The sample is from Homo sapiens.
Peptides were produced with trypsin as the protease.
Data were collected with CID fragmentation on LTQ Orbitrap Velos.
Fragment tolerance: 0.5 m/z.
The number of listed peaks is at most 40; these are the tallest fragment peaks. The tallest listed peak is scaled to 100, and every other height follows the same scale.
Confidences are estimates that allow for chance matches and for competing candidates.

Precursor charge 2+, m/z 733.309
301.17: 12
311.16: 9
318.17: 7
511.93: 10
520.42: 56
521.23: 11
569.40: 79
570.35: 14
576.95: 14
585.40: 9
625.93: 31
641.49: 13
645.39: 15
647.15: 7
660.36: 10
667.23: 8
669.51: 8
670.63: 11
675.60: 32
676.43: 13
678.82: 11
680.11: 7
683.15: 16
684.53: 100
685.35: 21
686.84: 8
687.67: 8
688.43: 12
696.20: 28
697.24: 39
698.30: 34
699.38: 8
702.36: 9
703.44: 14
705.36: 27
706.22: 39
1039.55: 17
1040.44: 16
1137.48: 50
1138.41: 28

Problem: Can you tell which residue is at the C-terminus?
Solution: Lysine (K)

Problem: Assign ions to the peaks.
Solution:
y(3): 318.17
y(6): 683.15
y(9): 1137.48
y(9)++: 569.40
y(10)++: 625.93
y(11)++: 669.51
y(6)-H3PO4: 585.40
y(8)-H2O++: 511.93
y(9)-H3PO4: 1039.55
y(9)-H3PO4++: 520.42
y(10)-H3PO4++: 576.95
b(4)-H2O: 311.16
a(4) or y(3)-NH3: 301.17
precursor-H3PO4++: 684.53
y(9) iso1: 1138.41

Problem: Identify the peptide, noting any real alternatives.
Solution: AGSLPNY[+79.9663]AT[+79.9663]INGK [secure]

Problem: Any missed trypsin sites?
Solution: None were missed.

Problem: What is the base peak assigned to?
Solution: The signal at m/z 684.53 corresponds to precursor-H3PO4++, namely the whole peptide after loss of phosphoric acid.

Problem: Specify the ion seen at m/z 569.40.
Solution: m/z 569.40 is identified as y(9)++, representing the last 9 residues (PNYATINGK), charge 2+.

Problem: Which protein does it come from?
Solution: Tensin-1 (TNS1, Q9HBL0), residues 1502 to 1514.